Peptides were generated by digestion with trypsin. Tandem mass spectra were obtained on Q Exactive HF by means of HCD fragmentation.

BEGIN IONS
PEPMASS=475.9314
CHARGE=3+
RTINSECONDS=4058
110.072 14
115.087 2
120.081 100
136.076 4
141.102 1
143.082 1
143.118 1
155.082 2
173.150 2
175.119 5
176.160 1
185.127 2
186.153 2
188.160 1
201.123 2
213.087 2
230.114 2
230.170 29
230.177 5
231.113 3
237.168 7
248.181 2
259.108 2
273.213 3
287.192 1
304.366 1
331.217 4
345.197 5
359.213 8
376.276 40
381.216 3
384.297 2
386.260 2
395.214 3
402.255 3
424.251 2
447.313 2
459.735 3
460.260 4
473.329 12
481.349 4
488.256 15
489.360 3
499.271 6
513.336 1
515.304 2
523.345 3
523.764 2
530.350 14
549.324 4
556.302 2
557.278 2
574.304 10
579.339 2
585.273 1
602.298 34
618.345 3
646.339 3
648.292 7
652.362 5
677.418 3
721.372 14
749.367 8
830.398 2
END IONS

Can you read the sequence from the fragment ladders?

From precursor m/z 475.9314 and charge 3+, the neutral mass comes to 1424.772 Da.

The y-ion series, read from the C-terminus, with a start of 19.018 (water plus a proton):
y1 376.276: +357.258 = K(+229.16)
y2 473.329: +97.053 = P
y3 530.350: +57.021 = G
y4 677.418: +147.068 = F
Subtracting the last y ion from MH+: 748.36 = unidentified residues

Take a proton (1.007) as the start and read the b series from the N-terminus:
b1 359.213: +358.206 = E with the terminal +229.16
b2 488.256: +129.043 = E
b3 602.298: +114.042 = N
b4 749.367: +147.069 = F

The matched sequence, [TMT6plex]-EENFFGPK[TMT6plex], has a theoretical mass of 1424.771 Da.

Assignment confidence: very strong
Marked peaks:
imm. F: 120.08
internal-GP: 155.08
intact tag: 230.17
y2++: 237.17
a1: 331.22
b1: 359.21
y1: 376.28
a2: 460.26
y2: 473.33
b2: 488.26
y3: 530.35
a3: 574.30
b3-NH3: 585.27
b3: 602.30
y4: 677.42
a4: 721.37
b4: 749.37